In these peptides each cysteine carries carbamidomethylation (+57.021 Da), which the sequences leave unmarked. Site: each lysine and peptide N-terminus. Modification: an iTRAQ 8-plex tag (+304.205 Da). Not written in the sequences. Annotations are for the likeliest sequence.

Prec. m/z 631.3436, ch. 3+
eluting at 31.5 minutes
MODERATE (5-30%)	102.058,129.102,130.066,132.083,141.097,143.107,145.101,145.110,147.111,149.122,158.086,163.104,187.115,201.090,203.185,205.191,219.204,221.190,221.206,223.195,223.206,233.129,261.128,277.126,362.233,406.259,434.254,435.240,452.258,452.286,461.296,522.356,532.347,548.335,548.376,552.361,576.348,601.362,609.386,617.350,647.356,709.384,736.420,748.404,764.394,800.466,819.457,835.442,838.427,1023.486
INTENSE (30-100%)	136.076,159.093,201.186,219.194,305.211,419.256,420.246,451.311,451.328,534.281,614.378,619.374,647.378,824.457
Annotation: y_1 at 451.311; imm(Y) at 136.076; intact tag at 305.211; y_2 at 522.356; b_6 at 1023.486; b_3 at 709.384; b_4 at 838.427; b_1 at 452.286
Possible peptides:
#1 FQEEANIYAAK: 0.90
PTMs: only the fixed ones
Formula: C72[13C]14H134N20[15N]2O25
Calculated monoisotopic mass: 1891.0301 Da
Precursor error: -11.1 ppm
Matched intensity: 15%
Cleavages seen: 6 of 10
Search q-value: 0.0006
Residues the ladder does not order: Q2-E3, A5-N6, I7-A9

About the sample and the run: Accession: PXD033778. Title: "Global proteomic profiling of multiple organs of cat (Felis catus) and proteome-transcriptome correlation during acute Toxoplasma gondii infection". This sample is of Felis catus origin. Sample conditions: time: 7 days post-infection. Digestion enzyme: trypsin. The mass spectrometer used for acquisition was TripleTOF 5600.